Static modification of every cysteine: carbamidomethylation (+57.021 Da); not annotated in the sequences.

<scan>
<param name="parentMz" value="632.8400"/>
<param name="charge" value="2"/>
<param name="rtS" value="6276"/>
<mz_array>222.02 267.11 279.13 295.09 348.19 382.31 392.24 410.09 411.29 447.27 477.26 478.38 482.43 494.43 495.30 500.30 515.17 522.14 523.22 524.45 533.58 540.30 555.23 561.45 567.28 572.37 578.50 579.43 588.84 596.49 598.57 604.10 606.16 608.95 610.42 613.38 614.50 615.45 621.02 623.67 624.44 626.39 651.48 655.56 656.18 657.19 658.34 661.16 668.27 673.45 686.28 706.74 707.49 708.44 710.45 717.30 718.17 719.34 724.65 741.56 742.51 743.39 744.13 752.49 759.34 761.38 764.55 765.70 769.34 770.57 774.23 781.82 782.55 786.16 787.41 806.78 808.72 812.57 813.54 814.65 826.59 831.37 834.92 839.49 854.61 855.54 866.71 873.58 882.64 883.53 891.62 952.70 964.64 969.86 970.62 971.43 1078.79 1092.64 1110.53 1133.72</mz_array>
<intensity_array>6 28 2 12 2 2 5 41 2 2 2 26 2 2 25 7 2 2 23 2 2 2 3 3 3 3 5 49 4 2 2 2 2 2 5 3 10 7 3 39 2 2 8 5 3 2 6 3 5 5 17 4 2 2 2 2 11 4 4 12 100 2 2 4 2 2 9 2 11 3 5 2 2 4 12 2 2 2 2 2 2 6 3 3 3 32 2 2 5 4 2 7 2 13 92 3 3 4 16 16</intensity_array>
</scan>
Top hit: MYDLYTPLIK(+8)
Confidence: 50%
Close rivals: MYDIYTPLIK(+8) (confidence 50%)
I/L variants: identical fragment masses.
Neutral mass: 1263.665 Da
Peak identities, assuming the first: a2 (267.11), b2 (295.09), b3-H2O (392.24), b3 (410.09), b3 iso1 (411.29), y4 (478.38), a4 (495.30), b4 (523.22), y5-H2O (561.45), y5 (579.43), p-H2O²⁺ (623.67), a5 (658.34), b5-H2O (668.27), b5 (686.28), y6 (742.51), y6 iso1 (743.39), b6-H2O (769.34), b6 (787.41), y7 (855.54), y8 (970.62), y8 iso1 (971.43), b9-H2O (1092.64), b9 (1110.53), y9 (1133.72)

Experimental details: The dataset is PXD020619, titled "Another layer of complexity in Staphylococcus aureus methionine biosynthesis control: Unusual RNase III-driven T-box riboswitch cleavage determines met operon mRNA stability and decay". Organism: Staphylococcus aureus subsp. aureus str. Newman. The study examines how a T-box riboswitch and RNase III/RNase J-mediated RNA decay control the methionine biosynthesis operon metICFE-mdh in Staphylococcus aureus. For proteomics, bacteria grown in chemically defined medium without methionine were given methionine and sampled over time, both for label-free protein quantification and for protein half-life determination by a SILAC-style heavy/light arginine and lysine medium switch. Digestion enzyme: trypsin. The data were collected using CID fragmentation. MS2 resolution: low (0.5 m/z tolerance).